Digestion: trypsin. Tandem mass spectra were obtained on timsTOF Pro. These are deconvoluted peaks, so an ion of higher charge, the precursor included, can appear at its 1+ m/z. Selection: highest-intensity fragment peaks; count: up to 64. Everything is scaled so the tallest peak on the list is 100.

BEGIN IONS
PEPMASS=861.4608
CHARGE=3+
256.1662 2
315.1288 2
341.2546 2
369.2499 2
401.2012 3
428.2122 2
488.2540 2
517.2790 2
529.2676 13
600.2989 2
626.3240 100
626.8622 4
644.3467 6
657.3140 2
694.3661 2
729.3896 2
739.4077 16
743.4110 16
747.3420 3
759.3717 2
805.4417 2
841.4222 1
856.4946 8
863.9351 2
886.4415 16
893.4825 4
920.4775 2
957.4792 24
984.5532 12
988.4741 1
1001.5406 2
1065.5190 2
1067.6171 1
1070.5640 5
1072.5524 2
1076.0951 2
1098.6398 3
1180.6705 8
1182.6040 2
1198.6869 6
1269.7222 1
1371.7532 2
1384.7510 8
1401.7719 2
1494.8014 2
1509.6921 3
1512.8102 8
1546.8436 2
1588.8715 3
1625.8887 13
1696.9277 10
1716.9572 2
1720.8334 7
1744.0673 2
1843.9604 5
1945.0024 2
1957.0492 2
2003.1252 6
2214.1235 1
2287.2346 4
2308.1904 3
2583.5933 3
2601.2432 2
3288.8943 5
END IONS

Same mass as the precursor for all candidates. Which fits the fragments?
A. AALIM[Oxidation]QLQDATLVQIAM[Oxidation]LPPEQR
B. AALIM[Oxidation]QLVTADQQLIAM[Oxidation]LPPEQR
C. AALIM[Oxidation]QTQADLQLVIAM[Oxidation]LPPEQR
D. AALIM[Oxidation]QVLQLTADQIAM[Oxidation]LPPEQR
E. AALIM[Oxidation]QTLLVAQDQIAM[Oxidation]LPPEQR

D: AALIM[Oxidation]QVLQLTADQIAM[Oxidation]LPPEQR.

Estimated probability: 0.99
Matched peaks: 626.3240 y5; 957.4792 y8; 886.4415 y7; 743.4110 b7; 739.4077 y6; 529.2676 y4; 1625.8887 b15; 984.5532 b9; 1696.9277 b16; 856.4946 b8; 1384.7510 b13; 1512.8102 b14; 1180.6705 b11-H2O; 1198.6869 b11; 644.3467 b6; 1843.9604 b17; 1070.5640 y9; 893.4825 y8-CH4SO; 401.2012 internal LTAD; 1957.0492 b18; 369.2499 b4; 256.1662 b3; 1494.8014 b14-H2O; 488.2540 internal IM[Oxidation]QV; 428.2122 internal ADQI; 863.9351 y15++; 920.4775 y16++; 315.1288 internal ADQ; 341.2546 a4; 2214.1235 y19; 1269.7222 b12